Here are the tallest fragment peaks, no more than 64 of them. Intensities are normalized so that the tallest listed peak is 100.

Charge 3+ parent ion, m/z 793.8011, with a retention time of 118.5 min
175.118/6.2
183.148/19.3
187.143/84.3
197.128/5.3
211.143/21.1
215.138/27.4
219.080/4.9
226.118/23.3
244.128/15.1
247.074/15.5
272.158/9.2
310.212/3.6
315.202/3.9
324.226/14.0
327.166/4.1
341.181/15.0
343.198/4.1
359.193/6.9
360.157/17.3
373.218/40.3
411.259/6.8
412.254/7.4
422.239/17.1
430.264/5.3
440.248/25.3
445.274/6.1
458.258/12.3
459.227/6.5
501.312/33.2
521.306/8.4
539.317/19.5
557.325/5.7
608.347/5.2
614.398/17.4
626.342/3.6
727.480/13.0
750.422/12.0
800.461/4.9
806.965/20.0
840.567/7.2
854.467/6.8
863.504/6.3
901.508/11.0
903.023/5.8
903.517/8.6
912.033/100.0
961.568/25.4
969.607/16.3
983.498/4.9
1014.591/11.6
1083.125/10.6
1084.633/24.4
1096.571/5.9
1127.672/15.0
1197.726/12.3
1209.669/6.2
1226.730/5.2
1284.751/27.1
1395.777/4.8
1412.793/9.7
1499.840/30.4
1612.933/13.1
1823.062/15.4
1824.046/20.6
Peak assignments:
| m/z | ion |
|---|---|
| 175.118 | y1 |
| 183.148 | internal-PI-CO |
| 187.143 | a2 |
| 197.128 | b2-H2O |
| 211.143 | internal-PI |
| 215.138 | b2 |
| 226.118 | internal-GSV-H2O |
| 244.128 | internal-GSV |
| 272.158 | b3 |
| 310.212 | internal-VPI |
| 324.226 | internal-PIL |
| 341.181 | b4-H2O |
| 343.198 | internal-GSVV |
| 359.193 | b4 |
| 373.218 | y3 |
| 411.259 | internal-PILS |
| 430.264 | a5 |
| 440.248 | b5-H2O |
| 458.258 | b5 |
| 501.312 | y4 |
| 539.317 | b6-H2O |
| 557.325 | b6 |
| 614.398 | y5 |
| 727.480 | y6 |
| 750.422 | y13++ |
| 806.965 | y14++ |
| 840.567 | y7 |
| 863.504 | y15++ |
| 903.023 | y16-H2O++ |
| 903.517 | y16-NH3++ |
| 912.033 | y16++ |
| 961.568 | y17++ |
| 969.607 | y8 |
| 1083.125 | y20++ |
| 1084.633 | y9 |
| 1197.726 | y10 |
| 1284.751 | y11 |
| 1395.777 | y12-NH3 |
| 1412.793 | y12 |
| 1499.840 | y13 |
| 1612.933 | y14 |
| 1823.062 | y16 |
Candidate: TLGSVVPILSQSIDELIIKPTR - 0.99
Monoisotopic mass: 2378.3785 Da
Explained intensity: 80%
Backbone bonds with an ion: 19 of 21
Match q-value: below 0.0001
Order taken from the database: T1-L2, P20-T21

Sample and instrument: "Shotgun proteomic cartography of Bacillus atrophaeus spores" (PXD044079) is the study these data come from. Sample source (organism): Bacillus atrophaeus ATCC 9372. Spore proteins briefly migrated on SDS-PAGE, excised as a single band, trypsin digested, and analysed by LC-MS/MS on a Q Exactive HF. The sample: strain: ATCC 9372; material: spores; extract: SDS-PAGE single band, trypsin digest. The sample was digested using trypsin. The instrument was Q Exactive HF.